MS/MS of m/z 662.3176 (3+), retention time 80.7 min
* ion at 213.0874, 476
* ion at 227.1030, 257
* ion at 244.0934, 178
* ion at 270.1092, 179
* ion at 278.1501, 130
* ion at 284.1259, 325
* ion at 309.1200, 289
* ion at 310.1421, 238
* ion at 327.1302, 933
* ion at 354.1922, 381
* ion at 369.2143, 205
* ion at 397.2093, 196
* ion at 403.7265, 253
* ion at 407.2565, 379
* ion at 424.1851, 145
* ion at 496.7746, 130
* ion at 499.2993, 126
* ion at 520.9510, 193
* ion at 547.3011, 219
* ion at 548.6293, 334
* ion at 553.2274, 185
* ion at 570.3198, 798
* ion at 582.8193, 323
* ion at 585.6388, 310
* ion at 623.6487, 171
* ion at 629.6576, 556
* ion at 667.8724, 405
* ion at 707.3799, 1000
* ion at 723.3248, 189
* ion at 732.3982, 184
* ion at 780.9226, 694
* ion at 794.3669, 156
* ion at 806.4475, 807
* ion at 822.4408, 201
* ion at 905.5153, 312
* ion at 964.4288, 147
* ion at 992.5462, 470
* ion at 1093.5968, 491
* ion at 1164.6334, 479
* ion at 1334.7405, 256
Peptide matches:
1. GGET[+79.9663]PEGLATSVVHYGAGAK[+4.0251] (firm)
PTMs: phosphorylation on T4 and a SILAC label on K20; Precursor error: +3.5 ppm; Explained intensity: 78%; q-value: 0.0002; From protein: Proline-rich protein 12 (PRR12, Q9ULL5); Species: Homo sapiens; Neutral mass: 1983.931 Da; Residues whose order the peaks leave open: G1-E3, G7-L8, G16-K20
Identified fragments:
* ion at 213.0874, 476 unassigned
* ion at 227.1030, 257 internal PE
* ion at 244.0934, 178 b3
* ion at 270.1092, 179 unassigned
* ion at 278.1501, 130 unassigned
* ion at 284.1259, 325 internal PEG
* ion at 309.1200, 289 unassigned
* ion at 310.1421, 238 unassigned
* ion at 327.1302, 933 b4-98
* ion at 354.1922, 381 y7^2
* ion at 369.2143, 205 unassigned
* ion at 397.2093, 196 internal PEGL
* ion at 403.7265, 253 y8^2
* ion at 407.2565, 379 y5
* ion at 424.1851, 145 b5-98
* ion at 496.7746, 130 y10^2
* ion at 499.2993, 126 unassigned
* ion at 520.9510, 193 unassigned
* ion at 547.3011, 219 y11^2
* ion at 548.6293, 334 unassigned
* ion at 553.2274, 185 b6-98
* ion at 570.3198, 798 y6
* ion at 582.8193, 323 y12^2
* ion at 585.6388, 310 unassigned
* ion at 623.6487, 171 unassigned
* ion at 629.6576, 556 precursor-98^3
* ion at 667.8724, 405 y14^2
* ion at 707.3799, 1000 y7
* ion at 723.3248, 189 unassigned
* ion at 732.3982, 184 y15^2
* ion at 780.9226, 694 y16^2
* ion at 794.3669, 156 b9-98
* ion at 806.4475, 807 y8
* ion at 822.4408, 201 y17-98^2
* ion at 905.5153, 312 y9
* ion at 964.4288, 147 unassigned
* ion at 992.5462, 470 y10
* ion at 1093.5968, 491 y11
* ion at 1164.6334, 479 y12
* ion at 1334.7405, 256 y14

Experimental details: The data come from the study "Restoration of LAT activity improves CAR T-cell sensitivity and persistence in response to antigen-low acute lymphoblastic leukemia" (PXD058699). In terms of species, the sample is from Homo sapiens. Experimental condition: strain: Jurkat (CD22BBz CAR clone) co-incubated with NALM6; material: cells; time: 15 min co-incubation; extract: phosphopeptides (TiO2 and Fe-NTA enrichment); fraction: high pH fraction 11. The proteins were cleaved with trypsin. The spectra come from Q Exactive HF-X, and fragmentation was by HCD.